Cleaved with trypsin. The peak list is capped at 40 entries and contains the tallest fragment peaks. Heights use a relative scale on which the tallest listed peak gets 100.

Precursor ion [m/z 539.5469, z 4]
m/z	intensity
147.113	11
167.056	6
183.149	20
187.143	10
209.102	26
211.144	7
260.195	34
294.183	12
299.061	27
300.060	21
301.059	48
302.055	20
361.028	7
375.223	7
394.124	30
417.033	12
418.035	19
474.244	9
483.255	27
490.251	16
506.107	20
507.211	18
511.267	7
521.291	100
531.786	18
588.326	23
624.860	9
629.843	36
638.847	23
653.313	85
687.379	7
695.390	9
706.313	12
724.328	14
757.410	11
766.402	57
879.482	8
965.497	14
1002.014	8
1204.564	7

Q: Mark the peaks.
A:
mz,ion
147.113,y1 +K
260.195,y2 +I
375.223,y3 +D
490.251,y4 +D
653.313,y5 +Y
766.402,y6 +I
879.482,y7 +L
209.102,b2 +AH
724.328,b7
965.497,b9 +KI
483.255,b9 2+
531.786,b10 2+ +P
588.326,b11 2+ +L
638.847,b12 2+ +T
695.390,b13 2+ +L
706.313,b7-H2O
474.244,b9-H2O 2+
629.843,b12-H2O 2+
183.149,internal IP-CO
211.144,internal IP
394.124,internal YDD
507.211,internal IYDD

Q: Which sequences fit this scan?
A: AHGEETVKIPLTLIYDDIK 0.99

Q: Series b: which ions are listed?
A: b2, b7, b9, b10, b11, b12 and b13.

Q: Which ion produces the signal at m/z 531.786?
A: Identity of m/z 531.786: b10 2+ - the first 10 residues (AHGEETVKIP), charge 2+.

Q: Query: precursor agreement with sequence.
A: The error is +0.6 ppm, given a calculated m/z of 539.5466.

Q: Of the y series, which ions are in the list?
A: y1, y2, y3, y4, y5, y6 and y7.